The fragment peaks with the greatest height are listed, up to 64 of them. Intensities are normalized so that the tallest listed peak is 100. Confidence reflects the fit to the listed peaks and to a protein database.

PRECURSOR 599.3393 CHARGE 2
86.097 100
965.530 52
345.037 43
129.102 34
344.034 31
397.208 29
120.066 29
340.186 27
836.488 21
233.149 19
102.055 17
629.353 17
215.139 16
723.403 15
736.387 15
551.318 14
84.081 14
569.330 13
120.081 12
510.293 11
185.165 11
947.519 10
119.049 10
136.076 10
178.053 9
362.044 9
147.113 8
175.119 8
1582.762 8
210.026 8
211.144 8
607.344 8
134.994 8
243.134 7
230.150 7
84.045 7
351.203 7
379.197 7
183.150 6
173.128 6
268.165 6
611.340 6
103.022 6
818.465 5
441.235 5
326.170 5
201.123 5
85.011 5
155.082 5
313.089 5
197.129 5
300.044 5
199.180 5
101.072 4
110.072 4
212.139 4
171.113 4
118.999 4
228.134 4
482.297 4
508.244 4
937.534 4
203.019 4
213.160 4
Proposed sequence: KTPLEPGLELT, 0.99
Modified residues: none; Molecular formula: C54H92N12O18; Share of listed intensity explained: 60%; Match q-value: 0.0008; From protein: Cell division control protein 48 (CDC48, P25694); Taxon: Saccharomyces cerevisiae; Specificity: one end was not made by the enzyme
Peak assignments: 84.045 is immonium E-H2O | 84.081 is immonium K-NH3 | 86.097 is immonium L/I | 102.055 is y1-H2O+ | 120.066 is y1+ | 155.082 is int(PG) | 171.113 is int(GL) | 183.150 is int(PL-CO) | 211.144 is int(PL) | 212.139 is b2-H2O+ | 215.139 is y2-H2O+ | 230.150 is b2+ | 233.149 is y2+ | 243.134 is int(LE) | 268.165 is int(PGL) | 340.186 is int(PLE) | 397.208 is int(LEPG) | 441.235 is int(TPLE) | 510.293 is int(PGLEL) | 551.318 is b5-H2O+ | 569.330 is b5+ | 607.344 is int(PLEPGL) | 611.340 is y6-H2O+ | 629.353 is y6+ | 723.403 is b7+ | 836.488 is b8+ | 937.534 is a9+ | 947.519 is b9-H2O+ | 965.530 is b9+

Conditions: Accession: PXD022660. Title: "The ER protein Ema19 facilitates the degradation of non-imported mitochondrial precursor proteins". Species listed for the study: Chlamydomonas reinhardtii and Saccharomyces cerevisiae. Recorded for this sample: material: cell lysate; medium: full medium with 2% glucose; extract: GFP-Trap co-immunoprecipitation, on-bead tryptic digest. Peptides were produced with trypsin as the protease. The spectra were recorded on Q Exactive HF. Charge deconvolution was applied to those fragments whose charge was readable.